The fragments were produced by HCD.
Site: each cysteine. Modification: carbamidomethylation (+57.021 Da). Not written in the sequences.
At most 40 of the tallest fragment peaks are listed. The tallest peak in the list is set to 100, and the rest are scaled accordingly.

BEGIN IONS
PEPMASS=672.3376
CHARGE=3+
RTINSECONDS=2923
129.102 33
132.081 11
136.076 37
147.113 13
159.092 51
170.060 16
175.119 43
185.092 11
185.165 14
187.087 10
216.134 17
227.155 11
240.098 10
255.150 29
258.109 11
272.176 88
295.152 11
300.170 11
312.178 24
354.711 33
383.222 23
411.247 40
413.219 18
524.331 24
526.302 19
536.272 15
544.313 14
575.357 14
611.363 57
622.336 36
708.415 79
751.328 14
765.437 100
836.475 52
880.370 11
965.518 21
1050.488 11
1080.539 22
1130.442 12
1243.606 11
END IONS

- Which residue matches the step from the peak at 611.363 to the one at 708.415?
  Spacing 97.052 -> proline (P), residue mass 97.053.

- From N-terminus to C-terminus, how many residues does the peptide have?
  The peptide has 17 residues.

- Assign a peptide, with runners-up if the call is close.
  WISKQEYDEAGPSIVHR (99%)

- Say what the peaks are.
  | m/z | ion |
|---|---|
| 136.076 | Imm-Y |
| 159.092 | Imm-W |
| 175.119 | y_1 |
| 185.092 | internal-PS |
| 216.134 | internal-SK |
| 240.098 | internal-QE-H2O |
| 258.109 | internal-QE |
| 272.176 | a_2 |
| 295.152 | y_2-NH3 |
| 300.170 | b_2 |
| 312.178 | y_2 |
| 354.711 | y_6(2+) |
| 383.222 | y_7(2+) |
| 411.247 | y_3 |
| 524.331 | y_4 |
| 611.363 | y_5 |
| 708.415 | y_6 |
| 765.437 | y_7 |
| 836.475 | y_8 |
| 965.518 | y_9 |
| 1050.488 | b_8 |
| 1080.539 | y_10 |
| 1243.606 | y_11 |

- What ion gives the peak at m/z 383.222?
  m/z 383.222 is due to y_7(2+), that is, the last 7 residues (GPSIVHR), charge 2+.

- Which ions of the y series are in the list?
  y1, y2, y3, y4, y5, y6, y7, y8, y9, y10 and y11.